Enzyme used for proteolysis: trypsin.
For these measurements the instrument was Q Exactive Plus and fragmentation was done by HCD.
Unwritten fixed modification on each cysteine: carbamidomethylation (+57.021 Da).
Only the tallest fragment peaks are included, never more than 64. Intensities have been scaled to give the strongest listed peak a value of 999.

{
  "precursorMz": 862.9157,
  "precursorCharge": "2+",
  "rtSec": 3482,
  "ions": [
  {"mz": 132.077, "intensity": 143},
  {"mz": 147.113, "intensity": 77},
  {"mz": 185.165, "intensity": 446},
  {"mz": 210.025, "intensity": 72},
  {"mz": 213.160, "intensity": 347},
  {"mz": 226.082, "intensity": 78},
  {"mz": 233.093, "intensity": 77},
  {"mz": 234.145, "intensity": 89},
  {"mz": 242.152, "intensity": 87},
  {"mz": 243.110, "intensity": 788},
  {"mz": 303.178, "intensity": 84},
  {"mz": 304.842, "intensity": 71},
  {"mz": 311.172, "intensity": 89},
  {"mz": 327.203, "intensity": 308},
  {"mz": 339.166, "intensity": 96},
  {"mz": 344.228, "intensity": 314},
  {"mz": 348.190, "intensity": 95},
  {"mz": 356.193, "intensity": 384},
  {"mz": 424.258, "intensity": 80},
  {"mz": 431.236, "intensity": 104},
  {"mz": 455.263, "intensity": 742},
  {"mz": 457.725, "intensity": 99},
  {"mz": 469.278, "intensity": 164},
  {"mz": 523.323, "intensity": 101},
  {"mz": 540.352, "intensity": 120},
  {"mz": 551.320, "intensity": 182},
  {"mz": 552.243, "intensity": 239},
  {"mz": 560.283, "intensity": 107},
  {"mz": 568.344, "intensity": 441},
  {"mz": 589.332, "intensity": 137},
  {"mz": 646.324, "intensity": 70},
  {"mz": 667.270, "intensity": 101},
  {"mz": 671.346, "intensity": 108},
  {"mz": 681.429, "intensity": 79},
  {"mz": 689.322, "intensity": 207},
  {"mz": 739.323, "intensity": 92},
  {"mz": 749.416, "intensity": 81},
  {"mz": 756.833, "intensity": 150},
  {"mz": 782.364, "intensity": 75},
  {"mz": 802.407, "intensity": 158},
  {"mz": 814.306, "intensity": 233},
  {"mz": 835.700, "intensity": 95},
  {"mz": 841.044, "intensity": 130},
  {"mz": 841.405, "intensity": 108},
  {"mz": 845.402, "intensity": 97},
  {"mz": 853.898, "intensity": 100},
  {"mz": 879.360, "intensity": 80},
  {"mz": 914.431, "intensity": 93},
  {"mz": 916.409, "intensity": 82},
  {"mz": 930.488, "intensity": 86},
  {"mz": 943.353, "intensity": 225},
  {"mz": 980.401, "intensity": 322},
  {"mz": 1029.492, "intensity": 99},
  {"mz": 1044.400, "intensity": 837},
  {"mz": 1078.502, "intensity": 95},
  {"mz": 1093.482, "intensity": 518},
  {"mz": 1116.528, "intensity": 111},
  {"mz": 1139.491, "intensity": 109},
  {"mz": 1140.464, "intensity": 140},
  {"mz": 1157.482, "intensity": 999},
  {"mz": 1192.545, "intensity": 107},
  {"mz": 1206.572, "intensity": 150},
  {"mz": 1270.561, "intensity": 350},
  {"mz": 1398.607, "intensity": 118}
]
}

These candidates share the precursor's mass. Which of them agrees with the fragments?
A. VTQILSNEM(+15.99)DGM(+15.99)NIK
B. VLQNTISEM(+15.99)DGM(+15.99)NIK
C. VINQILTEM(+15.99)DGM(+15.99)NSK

Choice C, VINQILTEM(+15.99)DGM(+15.99)NSK. Matches among the b and y ions: 1 for A, 5 for B and 17 for C.

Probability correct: 99%
Labelled peaks:
1157.48	y10
1044.40	y9
243.11	int(NQ)
455.26	b4
1093.48	y10-CH4SO
185.17	a2
568.34	b5
356.19	int(INQ)
1270.56	y11
213.16	b2
980.40	y9-CH4SO
327.20	b3
552.24	y5
814.31	y7
943.35	y8
551.32	b5-NH3
469.28	int(INQI)
1206.57	y11-CH4SO
756.83	y13(2+)
1140.46	y10-NH3
540.35	a5
1398.61	y12
1139.49	y10-H2O
667.27	y6
853.90	precursor-H2O(2+)
348.19	y3
234.15	y2
242.15	int(QI)
681.43	b6
147.11	y1